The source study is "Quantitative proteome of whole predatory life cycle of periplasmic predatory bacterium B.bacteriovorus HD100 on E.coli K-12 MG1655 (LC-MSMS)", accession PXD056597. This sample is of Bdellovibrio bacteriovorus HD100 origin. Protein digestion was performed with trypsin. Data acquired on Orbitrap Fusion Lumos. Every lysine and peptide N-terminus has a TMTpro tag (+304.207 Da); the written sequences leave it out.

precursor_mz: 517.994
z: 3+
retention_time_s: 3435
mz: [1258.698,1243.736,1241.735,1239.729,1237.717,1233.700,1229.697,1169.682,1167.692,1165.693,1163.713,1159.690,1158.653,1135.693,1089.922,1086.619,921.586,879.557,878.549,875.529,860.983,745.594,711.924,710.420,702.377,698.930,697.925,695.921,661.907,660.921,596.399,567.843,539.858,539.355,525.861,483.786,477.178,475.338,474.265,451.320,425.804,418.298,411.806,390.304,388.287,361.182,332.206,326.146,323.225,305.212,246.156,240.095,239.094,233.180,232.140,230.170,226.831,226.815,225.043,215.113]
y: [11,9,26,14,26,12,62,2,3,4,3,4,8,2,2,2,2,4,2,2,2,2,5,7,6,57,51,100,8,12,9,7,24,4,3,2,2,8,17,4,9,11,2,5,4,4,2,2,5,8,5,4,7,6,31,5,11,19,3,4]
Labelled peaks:
232.140	y2 +GR
361.182	y3 +E
474.265	y4 +L
702.377	y6 +VE
567.843	y7^2 +K
418.298	b1 +I
425.804	b2^2 +K
475.338	b3^2 +V
539.858	b4^2 +E
596.399	b5^2 +L
660.921	b6^2 +E
215.113	y2-NH3
390.304	a1
305.212	intact tag
Possible sequences:
1) IKVELEGR (prob. 99%)
Chemical formula: C57[13C]14H124N14[15N]4O19; Intensity explained: 23%; Backbone bonds with an ion: 6 of 7; From protein: Putative nitrite reductase (Bd2203, Q6ML20); Location: 3-10; Species: Bdellovibrio bacteriovorus; Residues the ladder does not order: G7-R8